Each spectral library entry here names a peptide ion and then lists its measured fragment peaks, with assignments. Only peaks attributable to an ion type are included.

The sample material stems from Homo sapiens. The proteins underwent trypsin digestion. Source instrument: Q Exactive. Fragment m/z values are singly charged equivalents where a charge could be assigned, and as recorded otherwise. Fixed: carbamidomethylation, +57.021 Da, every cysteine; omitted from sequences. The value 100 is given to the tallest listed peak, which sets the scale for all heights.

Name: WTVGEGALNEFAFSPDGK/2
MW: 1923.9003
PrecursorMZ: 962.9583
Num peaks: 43
120.082 20 F immonium
129.103 14 y1-H2O
130.087 4 y1-NH3
147.114 8 y1
157.098 7 int(VG)
159.093 55 W immonium
173.130 13 int(TV-CO)
185.093 5 int(SP)
186.125 6 y2-H2O
187.072 11 int(GE)
201.125 9 int(TV)
204.136 42 y2
213.089 8 int(PD)
226.084 4 int(NE-H2O)
228.136 6 int(LN)
244.093 24 int(NE)
260.141 16 a2
270.127 49 b2-H2O
286.139 10 int(VGE)
288.137 26 b2
315.131 7 int(GEGA)
319.163 13 y3
357.178 5 int(LNE)
369.191 16 b3-H2O
391.163 10 int(NEF)
398.206 21 y4-H2O
416.217 100 y4
462.201 8 int(NEFA)
485.237 16 y5-H2O
503.249 81 y5
632.311 8 y6-H2O
650.317 35 y6
721.357 34 y7
868.428 31 y8
979.454 4 y9-H2O
997.468 16 y9
1093.503 5 y10-H2O
1111.512 26 y10
1224.599 17 y11
1295.632 7 y12
1352.658 23 y13
1538.717 18 y15
1637.776 5 y16
P(correct): 99%

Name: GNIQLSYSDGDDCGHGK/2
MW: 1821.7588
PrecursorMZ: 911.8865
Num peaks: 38
136.077 15 Y immonium
155.046 11 b2-NH3
172.073 84 b2
195.089 9 int(GH)
204.136 15 y2
214.157 13 int(IQ-CO)
223.110 6 int(SY-CO)
242.151 41 int(IQ)
251.106 5 int(SY)
257.163 27 a3
268.131 8 b3-NH3
285.158 65 b3
341.195 27 y3
355.119 6 int(CGH)
396.190 17 b4-NH3
398.214 17 y4
413.217 15 b4
509.276 12 b5-NH3
526.303 4 b5
558.249 52 y5
596.306 4 b6-NH3
655.268 6 y6-H2O
673.277 30 y6
788.306 6 y7
827.313 9 y8-H2O
845.327 54 y8
960.354 26 y9
1029.375 10 y10-H2O
1047.384 67 y10
1192.433 5 y11-H2O
1210.452 45 y11
1279.474 18 y12-H2O
1297.485 100 y12
1392.563 8 y13-H2O
1410.571 53 y13
1520.616 8 y14-H2O
1521.605 17 y14-NH3
1538.619 4 y14
P(correct): 99%

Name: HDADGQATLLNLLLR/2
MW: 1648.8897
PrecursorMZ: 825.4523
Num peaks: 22
175.121 31 y1
200.141 62 int(LN-CO)
228.136 29 int(LN)
235.084 6 b2-H2O
253.095 100 b2
306.122 22 b3-H2O
324.133 12 b3
439.161 26 b4
496.184 6 b5
624.237 13 b6
628.423 9 y5
695.279 8 b7
741.507 12 y6
854.591 16 y7
955.640 32 y8
1026.677 48 y9
1154.732 10 y10
1211.758 71 y11
1326.786 33 y12
1397.824 71 y13
1494.824 9 y14-H2O
1512.846 64 y14
P(correct): 99%

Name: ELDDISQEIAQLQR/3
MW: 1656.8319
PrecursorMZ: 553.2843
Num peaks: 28
158.094 4 y1-NH3
173.130 6 int(IS-CO)
175.120 33 y1
200.105 12 int(AQ)
201.125 25 int(IS)
215.141 27 a2
216.100 22 int(SQ)
225.125 20 b2-H2O
229.120 13 int(LD)
231.062 9 int(DD)
242.152 8 int(QL)
243.136 7 b2
286.155 12 y2-NH3
303.179 11 y2
313.189 5 int(IAQ)
340.154 11 b3-H2O
344.148 8 int(LDD)
345.143 12 int(SQE)
358.163 5 b3
416.265 22 y3
455.179 19 b4-H2O
473.190 14 b4
527.300 11 y4-NH3
544.325 39 y4
598.335 5 y5-NH3
615.361 100 y5
728.449 36 y6
857.490 19 y7
P(correct): 99%